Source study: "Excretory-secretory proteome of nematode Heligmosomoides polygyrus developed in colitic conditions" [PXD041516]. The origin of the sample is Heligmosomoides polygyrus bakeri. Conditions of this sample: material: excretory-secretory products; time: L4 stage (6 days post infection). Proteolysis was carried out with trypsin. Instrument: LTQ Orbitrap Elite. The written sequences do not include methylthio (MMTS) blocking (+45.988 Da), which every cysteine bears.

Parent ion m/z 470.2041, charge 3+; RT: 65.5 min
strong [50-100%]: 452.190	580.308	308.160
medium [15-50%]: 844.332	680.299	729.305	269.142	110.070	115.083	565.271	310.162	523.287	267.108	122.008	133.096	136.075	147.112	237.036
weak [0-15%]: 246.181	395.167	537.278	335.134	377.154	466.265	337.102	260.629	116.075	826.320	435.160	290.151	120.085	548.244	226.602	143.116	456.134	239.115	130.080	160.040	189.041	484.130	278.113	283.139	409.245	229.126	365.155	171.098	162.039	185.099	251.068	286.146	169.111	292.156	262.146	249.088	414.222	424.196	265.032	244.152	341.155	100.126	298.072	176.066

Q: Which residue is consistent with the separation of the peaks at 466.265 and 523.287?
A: With a residue mass of 57.021, glycine (G) matches the gap of 57.022.

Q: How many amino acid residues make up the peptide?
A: Its length is 13 residues.

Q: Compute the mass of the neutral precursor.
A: M = (m/z − 1.00728) × 3 = 1407.590 Da.

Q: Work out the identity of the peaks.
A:
147.112,y1 +K
246.181,y2 +V
409.245,y3 +Y
466.265,y4 +G
523.287,y5 +G
262.146,y5^2+
580.308,y6 +G
729.305,y7 +C
365.155,y7^2+
844.332,y8 +D
267.108,b2 +HE
395.167,b3 +Q
452.190,b4 +G
565.271,b5 +I
283.139,b5^2+
680.299,b6 +D
115.083,y2-NH3^2+
826.320,y8-H2O
377.154,b3-H2O
435.160,b4-NH3
548.244,b5-NH3
239.115,a2
424.196,a4
537.278,a5
237.036,internal DC-CO
265.032,internal DC
278.113,internal GGY
335.134,internal GGGY
110.070,immonium H
136.075,immonium Y

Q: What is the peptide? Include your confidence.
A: HEQGIDCGGGYVK (99%)